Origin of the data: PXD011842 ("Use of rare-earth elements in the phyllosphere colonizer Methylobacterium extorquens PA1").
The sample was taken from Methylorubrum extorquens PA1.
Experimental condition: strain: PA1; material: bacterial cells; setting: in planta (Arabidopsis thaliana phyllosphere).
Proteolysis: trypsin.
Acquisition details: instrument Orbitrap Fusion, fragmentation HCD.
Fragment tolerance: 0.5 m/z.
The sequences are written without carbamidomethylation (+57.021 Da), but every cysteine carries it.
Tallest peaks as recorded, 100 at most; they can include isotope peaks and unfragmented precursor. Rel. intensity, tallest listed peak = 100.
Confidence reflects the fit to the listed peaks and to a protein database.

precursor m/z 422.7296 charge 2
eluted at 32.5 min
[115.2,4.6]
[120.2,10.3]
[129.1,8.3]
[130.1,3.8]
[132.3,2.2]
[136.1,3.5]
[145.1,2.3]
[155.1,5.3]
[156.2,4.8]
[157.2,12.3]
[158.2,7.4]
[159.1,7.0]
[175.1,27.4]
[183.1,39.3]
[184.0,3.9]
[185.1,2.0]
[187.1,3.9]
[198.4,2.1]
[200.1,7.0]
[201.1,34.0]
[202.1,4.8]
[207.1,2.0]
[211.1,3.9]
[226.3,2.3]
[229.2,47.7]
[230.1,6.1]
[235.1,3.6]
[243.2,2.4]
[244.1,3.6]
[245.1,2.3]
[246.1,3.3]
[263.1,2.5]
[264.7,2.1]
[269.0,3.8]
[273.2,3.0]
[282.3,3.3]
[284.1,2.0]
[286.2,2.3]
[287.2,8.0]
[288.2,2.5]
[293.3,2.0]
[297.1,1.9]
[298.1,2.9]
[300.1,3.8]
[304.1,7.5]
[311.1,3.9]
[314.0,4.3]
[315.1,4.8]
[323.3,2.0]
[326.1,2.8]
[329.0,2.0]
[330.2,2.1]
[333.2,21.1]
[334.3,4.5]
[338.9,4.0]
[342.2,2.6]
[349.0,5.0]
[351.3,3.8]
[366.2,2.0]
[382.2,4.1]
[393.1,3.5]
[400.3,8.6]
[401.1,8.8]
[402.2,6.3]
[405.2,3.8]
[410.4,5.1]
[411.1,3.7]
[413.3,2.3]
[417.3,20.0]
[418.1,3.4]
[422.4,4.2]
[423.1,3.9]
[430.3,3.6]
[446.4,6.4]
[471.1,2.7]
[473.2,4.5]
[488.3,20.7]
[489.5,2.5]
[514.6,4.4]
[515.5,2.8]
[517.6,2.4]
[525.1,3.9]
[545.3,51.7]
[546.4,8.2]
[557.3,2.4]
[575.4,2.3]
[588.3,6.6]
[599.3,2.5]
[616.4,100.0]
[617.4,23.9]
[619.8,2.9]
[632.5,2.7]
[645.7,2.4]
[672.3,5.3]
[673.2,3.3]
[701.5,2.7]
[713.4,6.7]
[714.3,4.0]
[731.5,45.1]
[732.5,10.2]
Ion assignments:
157.2: y1-H2O
175.1: y1
201.1: a2
211.1: b2-H2O
229.2: b2
287.2: y2-NH3
304.1: y2
417.3: y3
488.3: y4
545.3: y5
546.4: y5 iso1
616.4: y6
617.4: y6 iso1
731.5: y7
732.5: y7 iso1
Matches:
1. LDAGALER, very strong
Modifications: none | Intensity explained: 53% | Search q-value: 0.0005 | Observed mass: 843.445 Da | Order taken from the database: none